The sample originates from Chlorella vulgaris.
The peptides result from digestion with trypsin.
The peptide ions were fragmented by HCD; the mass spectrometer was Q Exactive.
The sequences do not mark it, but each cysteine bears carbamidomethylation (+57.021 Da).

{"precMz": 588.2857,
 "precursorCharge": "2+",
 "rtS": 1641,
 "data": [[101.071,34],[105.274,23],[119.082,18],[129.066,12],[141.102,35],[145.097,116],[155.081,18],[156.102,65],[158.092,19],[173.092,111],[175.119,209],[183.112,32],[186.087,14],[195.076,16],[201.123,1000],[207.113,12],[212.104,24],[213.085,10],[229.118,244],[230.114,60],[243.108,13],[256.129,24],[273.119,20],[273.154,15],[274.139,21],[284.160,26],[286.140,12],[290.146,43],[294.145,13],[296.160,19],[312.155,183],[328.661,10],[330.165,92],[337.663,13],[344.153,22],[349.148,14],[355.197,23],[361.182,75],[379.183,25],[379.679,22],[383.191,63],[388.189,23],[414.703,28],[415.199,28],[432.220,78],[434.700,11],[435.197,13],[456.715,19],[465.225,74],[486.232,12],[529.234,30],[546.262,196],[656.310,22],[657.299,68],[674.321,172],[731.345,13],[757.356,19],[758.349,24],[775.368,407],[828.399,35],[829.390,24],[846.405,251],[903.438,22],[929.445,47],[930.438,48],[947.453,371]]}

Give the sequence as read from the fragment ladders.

Precursor record: m/z 588.2857 | charge 2+ | neutral mass 1174.557 Da.

y-ion series, C-terminus onward, starting at 19.018 (water plus a proton):
y1 175.119: +156.101 = R
y2 290.146: +115.027 = D
y3 361.182: +71.036 = A
y4 432.220: +71.038 = A
y5 546.262: +114.042 = N
y6 674.321: +128.059 = Q
y7 775.368: +101.047 = T
y8 846.405: +71.037 = A
y9 947.453: +101.048 = T
MH+ - last y ion: 228.11 = tentatively D + L/I, or E + V, or M + P, order unknown

b ions: N-terminus first, starting mass one proton (1.007):
b2 229.118: +228.111 = tentatively D + L/I, or E + V, or M + P, order unknown
b3 330.165: +101.047 = T

These steps get as far as <gap 228.111>TATQNAADR, leaving the gaps open.

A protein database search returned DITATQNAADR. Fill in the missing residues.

228.111 Da is DI, whose residues add up to 228.111.
The peptide's calculated mass is 1174.558 Da.

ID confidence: confident
Explained peaks: 101.071: Imm-Q, 145.097: int. TA-28, 155.081: int. TA-18, 158.092: y_1-17, 173.092: int. TA, 175.119: y_1, 186.087: int. NA, 201.123: a_2, 212.104: int. TQ-18, 229.118: b_2, 230.114: int. TQ, 243.108: int. QN, 256.129: int. TAT-18, 273.119: y_2-17, 274.139: int. TAT, 290.146: y_2, 312.155: b_3-18, 328.661: y_6-18^2, 330.165: b_3, 337.663: y_6^2, 344.153: y_3-17, 361.182: y_3, 379.183: y_7-18^2, 379.679: y_7-17^2, 383.191: b_4-18, 388.189: y_7^2, 414.703: y_8-18^2, 432.220: y_4, 465.225: y_9-18^2, 529.234: y_5-17, 546.262: y_5, 656.310: y_6-18, 657.299: y_6-17, 674.321: y_6, 757.356: y_7-18, 758.349: y_7-17, 775.368: y_7, 828.399: y_8-18, 846.405: y_8, 929.445: y_9-18, 947.453: y_9